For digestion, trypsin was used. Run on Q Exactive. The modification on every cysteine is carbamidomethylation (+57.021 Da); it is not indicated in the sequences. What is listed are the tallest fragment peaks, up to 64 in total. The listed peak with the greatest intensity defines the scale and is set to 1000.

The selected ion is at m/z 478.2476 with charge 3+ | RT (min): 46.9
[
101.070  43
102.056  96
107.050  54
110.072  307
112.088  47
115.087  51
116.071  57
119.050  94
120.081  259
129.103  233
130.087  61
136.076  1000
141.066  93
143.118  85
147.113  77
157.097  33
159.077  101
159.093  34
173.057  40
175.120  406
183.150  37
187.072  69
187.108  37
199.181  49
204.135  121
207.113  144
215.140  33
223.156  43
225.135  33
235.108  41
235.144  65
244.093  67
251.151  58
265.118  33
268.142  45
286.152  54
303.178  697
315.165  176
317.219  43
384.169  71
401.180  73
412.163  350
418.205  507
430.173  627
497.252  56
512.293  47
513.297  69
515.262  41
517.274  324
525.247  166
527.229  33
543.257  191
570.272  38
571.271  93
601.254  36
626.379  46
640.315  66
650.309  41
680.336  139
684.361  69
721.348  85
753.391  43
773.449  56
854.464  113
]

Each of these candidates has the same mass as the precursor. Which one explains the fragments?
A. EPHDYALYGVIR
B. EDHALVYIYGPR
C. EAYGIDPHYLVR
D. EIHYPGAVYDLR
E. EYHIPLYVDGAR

Pick E, EYHIPLYVDGAR. b and y ion matches: 1 for A, 2 for B, 1 for C, 3 for D and 9 for E.

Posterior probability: 0.99
What each peak is:
a1	102.056
Imm-H	110.072
Imm-R-NH3	112.088
Imm-Y	136.076
int DG	173.057
y1	175.120
int HI-CO	223.156
int DGA	244.093
int HI	251.151
a2	265.118
y3-NH3	286.152
y3	303.178
y4-NH3	401.180
b3-H2O	412.163
y4	418.205
b3	430.173
a4	515.262
y5	517.274
b4-H2O	525.247
b4	543.257
b5	640.315
y6	680.336
b6	753.391